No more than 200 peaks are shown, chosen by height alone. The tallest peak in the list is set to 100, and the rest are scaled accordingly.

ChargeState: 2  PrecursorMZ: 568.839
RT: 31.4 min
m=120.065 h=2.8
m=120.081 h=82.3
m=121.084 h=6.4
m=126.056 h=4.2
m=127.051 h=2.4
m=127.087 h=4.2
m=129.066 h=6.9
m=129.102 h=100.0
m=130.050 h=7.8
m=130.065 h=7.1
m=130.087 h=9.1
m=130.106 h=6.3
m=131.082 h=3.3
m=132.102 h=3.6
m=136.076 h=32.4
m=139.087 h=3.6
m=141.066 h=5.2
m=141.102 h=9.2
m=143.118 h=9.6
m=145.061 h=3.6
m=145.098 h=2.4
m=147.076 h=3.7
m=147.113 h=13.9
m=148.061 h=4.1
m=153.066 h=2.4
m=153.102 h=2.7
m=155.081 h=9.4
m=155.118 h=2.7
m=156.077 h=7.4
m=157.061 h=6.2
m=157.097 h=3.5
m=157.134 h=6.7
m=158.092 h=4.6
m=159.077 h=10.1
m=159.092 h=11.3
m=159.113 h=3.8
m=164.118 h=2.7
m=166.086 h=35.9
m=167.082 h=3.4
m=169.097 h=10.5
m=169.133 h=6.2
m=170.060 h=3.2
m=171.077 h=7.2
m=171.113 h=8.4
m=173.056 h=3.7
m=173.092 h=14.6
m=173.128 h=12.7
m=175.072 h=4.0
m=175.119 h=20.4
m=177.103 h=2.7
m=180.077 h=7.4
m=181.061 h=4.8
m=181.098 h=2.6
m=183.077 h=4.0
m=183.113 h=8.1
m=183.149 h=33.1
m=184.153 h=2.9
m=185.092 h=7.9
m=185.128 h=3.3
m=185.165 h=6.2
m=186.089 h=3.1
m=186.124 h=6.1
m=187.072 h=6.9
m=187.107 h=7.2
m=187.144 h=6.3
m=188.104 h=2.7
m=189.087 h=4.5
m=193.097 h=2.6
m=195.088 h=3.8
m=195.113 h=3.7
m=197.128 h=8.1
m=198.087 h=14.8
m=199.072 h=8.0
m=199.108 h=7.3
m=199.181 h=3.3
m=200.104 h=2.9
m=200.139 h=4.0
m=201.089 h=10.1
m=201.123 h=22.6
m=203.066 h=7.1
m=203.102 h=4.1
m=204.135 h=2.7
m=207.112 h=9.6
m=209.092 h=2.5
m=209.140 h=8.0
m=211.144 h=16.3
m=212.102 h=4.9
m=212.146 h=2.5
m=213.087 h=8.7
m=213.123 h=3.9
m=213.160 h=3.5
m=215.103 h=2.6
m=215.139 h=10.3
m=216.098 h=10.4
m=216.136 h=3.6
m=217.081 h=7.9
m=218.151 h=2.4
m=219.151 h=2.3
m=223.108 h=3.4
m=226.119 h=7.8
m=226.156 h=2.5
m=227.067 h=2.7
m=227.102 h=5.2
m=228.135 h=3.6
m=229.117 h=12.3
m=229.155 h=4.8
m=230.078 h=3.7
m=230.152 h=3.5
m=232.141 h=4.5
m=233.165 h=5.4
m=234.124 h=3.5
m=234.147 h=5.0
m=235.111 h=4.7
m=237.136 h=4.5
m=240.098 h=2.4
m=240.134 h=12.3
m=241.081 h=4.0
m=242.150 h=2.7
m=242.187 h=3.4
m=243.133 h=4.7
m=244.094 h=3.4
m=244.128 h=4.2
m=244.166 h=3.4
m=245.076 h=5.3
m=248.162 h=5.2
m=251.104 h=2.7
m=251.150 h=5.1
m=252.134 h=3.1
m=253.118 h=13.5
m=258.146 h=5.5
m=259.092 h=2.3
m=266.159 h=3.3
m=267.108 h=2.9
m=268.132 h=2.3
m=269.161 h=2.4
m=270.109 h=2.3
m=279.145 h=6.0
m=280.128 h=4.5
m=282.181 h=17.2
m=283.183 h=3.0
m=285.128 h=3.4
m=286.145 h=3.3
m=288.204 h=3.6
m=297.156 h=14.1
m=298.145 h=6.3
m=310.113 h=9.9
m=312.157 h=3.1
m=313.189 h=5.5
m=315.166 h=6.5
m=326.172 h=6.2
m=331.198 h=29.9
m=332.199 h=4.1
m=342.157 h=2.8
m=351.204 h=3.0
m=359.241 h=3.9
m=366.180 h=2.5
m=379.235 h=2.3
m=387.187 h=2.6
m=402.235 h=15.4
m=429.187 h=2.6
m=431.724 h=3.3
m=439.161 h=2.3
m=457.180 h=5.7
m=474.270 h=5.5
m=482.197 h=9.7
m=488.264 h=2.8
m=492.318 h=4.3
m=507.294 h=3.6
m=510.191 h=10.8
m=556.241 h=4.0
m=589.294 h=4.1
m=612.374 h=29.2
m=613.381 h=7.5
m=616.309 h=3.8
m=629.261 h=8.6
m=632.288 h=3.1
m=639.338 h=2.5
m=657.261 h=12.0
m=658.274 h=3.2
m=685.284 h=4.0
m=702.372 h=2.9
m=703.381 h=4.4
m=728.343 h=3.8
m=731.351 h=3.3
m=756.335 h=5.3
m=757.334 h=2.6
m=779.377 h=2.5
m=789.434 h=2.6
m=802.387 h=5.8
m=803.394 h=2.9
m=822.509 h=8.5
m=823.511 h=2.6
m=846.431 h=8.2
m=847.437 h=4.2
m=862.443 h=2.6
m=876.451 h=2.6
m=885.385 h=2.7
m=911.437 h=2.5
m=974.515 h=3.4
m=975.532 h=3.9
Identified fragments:
m/z 147.113: y1
m/z 234.147: y2
m/z 331.198: y3
m/z 402.235: y4
m/z 612.374: y6
m/z 822.509: y8
m/z 216.098: b2
m/z 315.166: b3
m/z 129.102: y1-H2O
m/z 130.087: y1-NH3
m/z 216.136: y2-H2O
m/z 313.189: y3-H2O
m/z 198.087: b2-H2O
m/z 199.072: b2-NH3
m/z 297.156: b3-H2O
m/z 507.294: b5-H2O
m/z 188.104: a2
m/z 332.199: y3 isotope
m/z 613.381: y6 isotope
m/z 823.511: y8 isotope
Top hit: QSVPIPIAPSK
Confidence: 0.99
Calculated mass: 1135.6601 Da
Matched intensity: 21%
Backbone bonds with an ion: 7 of 10
Source protein: Ribosomal protein L24 (AA0117_g412, A0A177DU06)
Measured neutral mass: 1135.663 Da
Termini: one end was not made by the enzyme

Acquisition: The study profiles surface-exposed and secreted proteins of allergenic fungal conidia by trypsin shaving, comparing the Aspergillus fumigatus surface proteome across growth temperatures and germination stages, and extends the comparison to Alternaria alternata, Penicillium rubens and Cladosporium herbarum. The sample: organism: Alternaria alternata; material: resting conidia. Cleaved with trypsin. MS instrument: Q Exactive.